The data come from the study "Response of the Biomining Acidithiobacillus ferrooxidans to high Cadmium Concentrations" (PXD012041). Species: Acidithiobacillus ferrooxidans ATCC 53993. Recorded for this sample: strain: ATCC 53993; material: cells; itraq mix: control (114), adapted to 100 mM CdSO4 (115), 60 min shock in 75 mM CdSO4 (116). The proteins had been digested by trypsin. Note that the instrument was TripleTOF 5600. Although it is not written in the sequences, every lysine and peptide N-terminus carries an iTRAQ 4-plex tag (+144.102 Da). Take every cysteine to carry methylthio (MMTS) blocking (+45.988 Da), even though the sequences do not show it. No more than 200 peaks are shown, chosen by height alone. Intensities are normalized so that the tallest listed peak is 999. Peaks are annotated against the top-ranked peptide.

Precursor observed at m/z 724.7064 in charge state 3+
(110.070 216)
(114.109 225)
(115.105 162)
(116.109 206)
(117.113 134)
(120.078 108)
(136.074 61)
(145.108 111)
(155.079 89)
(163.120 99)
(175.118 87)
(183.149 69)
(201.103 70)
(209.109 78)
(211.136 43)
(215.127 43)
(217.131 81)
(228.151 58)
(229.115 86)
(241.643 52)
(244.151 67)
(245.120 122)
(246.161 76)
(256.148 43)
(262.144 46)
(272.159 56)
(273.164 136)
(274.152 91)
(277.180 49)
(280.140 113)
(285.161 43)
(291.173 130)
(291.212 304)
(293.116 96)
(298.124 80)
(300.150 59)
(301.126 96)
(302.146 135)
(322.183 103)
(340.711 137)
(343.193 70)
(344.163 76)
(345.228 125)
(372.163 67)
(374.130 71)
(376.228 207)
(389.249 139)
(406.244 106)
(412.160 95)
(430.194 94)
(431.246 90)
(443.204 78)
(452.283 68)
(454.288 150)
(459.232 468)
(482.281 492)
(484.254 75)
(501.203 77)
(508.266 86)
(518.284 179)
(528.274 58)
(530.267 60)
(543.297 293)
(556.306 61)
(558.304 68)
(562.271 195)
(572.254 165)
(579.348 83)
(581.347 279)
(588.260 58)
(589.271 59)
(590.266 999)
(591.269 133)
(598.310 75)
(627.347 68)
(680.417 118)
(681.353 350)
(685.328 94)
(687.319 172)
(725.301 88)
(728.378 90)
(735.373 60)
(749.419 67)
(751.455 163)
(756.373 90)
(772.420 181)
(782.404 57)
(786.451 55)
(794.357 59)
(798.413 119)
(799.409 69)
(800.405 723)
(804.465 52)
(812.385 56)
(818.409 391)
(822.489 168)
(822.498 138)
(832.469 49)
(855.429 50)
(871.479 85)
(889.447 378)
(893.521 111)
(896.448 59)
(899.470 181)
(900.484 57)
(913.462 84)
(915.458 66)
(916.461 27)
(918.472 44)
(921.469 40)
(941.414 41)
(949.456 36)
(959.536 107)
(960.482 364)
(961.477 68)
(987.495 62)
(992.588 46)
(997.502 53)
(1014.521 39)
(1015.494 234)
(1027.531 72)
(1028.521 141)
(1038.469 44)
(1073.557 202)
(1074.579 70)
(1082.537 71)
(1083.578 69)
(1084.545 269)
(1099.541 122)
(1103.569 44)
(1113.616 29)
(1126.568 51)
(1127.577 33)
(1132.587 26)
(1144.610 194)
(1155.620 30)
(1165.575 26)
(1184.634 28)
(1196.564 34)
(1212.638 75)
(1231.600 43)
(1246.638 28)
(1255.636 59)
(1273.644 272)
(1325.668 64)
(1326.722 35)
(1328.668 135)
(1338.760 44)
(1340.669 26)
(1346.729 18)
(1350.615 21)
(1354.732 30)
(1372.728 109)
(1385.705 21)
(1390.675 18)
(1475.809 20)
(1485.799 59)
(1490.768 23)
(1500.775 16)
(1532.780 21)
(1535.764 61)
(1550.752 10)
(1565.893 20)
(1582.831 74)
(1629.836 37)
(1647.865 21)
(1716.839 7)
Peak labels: y1 +R 175.118, y3 +IT 389.249, y4 +E 518.284, y5 +Y 681.353, y6 +H 818.409, y7 +A 889.447, y8 +A 960.482, y9 +L 1073.557, y10 +A 1144.610, y11 +E 1273.644, y12 +V 1372.728, y13 +L 1485.799, y14 +P 1582.831, b1 +Q 273.164, b3 +GE 459.232, b4 +M 590.266, b5 +P 687.319, b6 +L 800.405, b7 +V 899.470, b8 +E 1028.521, b9 +A 1099.541, b10 +L 1212.638, b12 +AA 1354.732, y9-H2O^2+ 528.274, y11-H2O 1255.636, y16-NH3^2+ 913.462, b4-H2O 572.254, b6-H2O 782.404, b9-NH3 1082.537, a4 562.271, a7 871.479, a10 1184.634, internal-VE 229.115, internal-AAH 280.140, internal-HY 301.126, internal-AHY 372.163, internal-AHYE 501.203, imm. H 110.070, imm. Y 136.074, tag ion 145.108, tag reporter 114.109, tag reporter 115.105, tag reporter 116.109, tag reporter 117.113, b4 isotope 591.269, y8 isotope 961.477
Candidates: {"QGEMPLVEALAAHYEITR": 0.99}
Elemental formula: C93[13C]3H154N25[15N]O29S
Precursor error: -8.9 ppm
Explained intensity: 46%
Backbone bonds with an ion: 15 of 17
Residues the ladder does not order: G2-E3, I16-T17